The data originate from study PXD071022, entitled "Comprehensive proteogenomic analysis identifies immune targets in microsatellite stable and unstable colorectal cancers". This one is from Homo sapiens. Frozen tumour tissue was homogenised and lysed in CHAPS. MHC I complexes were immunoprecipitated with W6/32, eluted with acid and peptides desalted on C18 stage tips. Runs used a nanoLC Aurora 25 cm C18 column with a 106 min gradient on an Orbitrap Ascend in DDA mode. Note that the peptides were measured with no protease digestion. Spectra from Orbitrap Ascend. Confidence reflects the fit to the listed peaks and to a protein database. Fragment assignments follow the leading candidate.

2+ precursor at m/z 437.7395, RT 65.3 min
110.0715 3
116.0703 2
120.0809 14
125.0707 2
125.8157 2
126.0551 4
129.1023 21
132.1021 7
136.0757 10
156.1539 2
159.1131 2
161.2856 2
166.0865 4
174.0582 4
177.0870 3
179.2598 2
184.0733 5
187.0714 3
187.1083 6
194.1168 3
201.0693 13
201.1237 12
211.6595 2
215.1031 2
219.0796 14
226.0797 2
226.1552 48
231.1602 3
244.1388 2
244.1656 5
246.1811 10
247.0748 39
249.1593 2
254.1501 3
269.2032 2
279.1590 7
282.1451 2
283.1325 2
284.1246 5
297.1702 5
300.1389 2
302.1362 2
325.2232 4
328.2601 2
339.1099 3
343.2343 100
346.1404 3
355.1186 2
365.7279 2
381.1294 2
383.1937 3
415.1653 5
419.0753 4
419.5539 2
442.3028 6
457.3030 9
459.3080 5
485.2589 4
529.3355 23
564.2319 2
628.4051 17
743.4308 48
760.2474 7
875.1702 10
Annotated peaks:
ion	m/z
y(2)	246.18
y(3)	343.23
y(4)	442.30
y(5)	529.34
y(6)	628.41
y(7)	743.43
b(2)	247.07
b(3)	346.14
y(3)-H2O	325.22
b(4)-H2O	415.17
a(2)	219.08
VS-CO internal	159.11
VS internal	187.11
DV internal	215.10
PK internal	226.16
DVS-H2O internal	284.12
DVS internal	302.14
Sequences that fit: {"MDVSVPKV": "confident, 99%"}
Modifications: none | Error: +1.7 ppm | Intensity explained: 61% | Bond coverage: 6 of 7 | Protein: Neuroblast differentiation-associated protein AHNAK (AHNAK, Q09666) | Precursor neutral mass: 873.464 Da | Order not shown by the fragments: K7-V8